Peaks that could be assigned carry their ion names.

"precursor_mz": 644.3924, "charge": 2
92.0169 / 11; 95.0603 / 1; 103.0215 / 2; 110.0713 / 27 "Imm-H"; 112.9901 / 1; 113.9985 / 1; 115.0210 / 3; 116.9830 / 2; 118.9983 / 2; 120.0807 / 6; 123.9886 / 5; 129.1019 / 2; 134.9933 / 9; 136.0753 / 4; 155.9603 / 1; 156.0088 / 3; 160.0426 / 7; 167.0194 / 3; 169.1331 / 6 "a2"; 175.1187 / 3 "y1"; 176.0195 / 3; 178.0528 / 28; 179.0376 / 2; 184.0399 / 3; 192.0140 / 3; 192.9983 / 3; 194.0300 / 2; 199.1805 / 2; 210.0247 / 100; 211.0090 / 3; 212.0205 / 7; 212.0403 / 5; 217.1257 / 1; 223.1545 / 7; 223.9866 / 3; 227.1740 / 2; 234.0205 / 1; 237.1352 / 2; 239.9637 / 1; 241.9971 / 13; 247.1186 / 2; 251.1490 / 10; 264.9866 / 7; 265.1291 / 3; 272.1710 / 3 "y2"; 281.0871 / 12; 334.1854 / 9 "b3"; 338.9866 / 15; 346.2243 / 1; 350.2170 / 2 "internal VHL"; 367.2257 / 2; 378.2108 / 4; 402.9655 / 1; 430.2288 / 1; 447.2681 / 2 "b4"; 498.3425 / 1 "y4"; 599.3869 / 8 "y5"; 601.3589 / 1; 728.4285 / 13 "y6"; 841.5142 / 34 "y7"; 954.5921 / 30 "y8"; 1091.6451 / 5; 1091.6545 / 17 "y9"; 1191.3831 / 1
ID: PVHLLETLLPR, very strong
Intensity explained: 32%
Bond coverage: 8 of 10
Neutral mass: 1286.770 Da
Residues the ladder does not order: P1-V2

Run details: The sample originates from Homo sapiens. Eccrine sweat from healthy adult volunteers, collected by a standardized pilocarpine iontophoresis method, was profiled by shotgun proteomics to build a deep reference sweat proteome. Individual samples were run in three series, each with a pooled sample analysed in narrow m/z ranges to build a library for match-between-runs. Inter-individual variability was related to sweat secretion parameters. Sample conditions: material: eccrine sweat; clinical group: healthy. The protease used was trypsin. Acquired on Q Exactive Plus. Processing: isotope clusters collapsed and converted to charge 1; other peaks left as measured.